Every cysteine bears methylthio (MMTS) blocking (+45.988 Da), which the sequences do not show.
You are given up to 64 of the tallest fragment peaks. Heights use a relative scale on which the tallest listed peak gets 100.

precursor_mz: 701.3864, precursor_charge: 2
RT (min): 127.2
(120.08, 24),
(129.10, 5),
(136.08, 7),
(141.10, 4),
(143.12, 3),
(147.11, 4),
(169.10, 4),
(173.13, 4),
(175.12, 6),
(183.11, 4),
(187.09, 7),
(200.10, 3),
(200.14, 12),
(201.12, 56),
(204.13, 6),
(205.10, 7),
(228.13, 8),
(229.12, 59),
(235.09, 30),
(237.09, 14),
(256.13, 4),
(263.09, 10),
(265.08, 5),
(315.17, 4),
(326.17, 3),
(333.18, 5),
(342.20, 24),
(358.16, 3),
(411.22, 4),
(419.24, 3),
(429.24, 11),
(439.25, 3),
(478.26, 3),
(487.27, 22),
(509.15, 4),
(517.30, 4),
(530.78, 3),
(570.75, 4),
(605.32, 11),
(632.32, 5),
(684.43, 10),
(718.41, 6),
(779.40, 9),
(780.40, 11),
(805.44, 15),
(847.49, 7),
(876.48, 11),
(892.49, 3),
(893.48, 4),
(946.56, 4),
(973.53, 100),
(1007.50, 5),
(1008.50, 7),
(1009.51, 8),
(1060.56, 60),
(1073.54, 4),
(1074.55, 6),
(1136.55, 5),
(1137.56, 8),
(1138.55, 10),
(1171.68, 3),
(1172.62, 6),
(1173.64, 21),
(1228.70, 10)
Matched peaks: 141.10 [PA-CO internal], 169.10 [PA internal], 175.12 [y1], 201.12 [a2], 229.12 [b2], 256.13 [SPA internal], 342.20 [b3], 411.22 [b4-H2O], 419.24 [y3], 429.24 [b4], 478.26 [y8-H2O++], 487.27 [y8++], 530.78 [y9++], 605.32 [y4], 718.41 [y5], 805.44 [y6], 876.48 [y7], 973.53 [y8], 1060.56 [y9], 1173.64 [y10]
Peptide candidates:
  DLLSPASIWLMR (99%)
Mods: none
Calculated mass: 1400.7486 Da
Mass error: +6.9 ppm
Share of listed intensity explained: 58%
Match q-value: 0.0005
Taxon: Rattus norvegicus
Order not shown by the fragments: D1-L2, L10-M11
Probable co-eluting peptide: CLEDIFDALEGK/2 at m/z 699.82, with 147.11 [y1], 204.13 [y2], 263.09 [b2], 333.18 [y3], 517.30 [y5], 632.32 [y6], 779.40 [y7], 1007.50 [y9], 1136.55 [y10]

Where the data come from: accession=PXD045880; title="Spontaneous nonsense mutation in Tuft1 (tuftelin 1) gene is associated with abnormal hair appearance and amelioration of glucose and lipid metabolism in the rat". The sample was taken from Rattus norvegicus. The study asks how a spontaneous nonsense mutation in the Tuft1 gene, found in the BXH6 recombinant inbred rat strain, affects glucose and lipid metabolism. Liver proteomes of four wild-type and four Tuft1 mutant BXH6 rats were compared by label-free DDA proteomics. The sample: strain: BXH6 recombinant inbred; material: liver; genotype: wild type. The proteins were cleaved with trypsin. Fragmentation was carried out by HCD, with Orbitrap Exploris 480 as the instrument.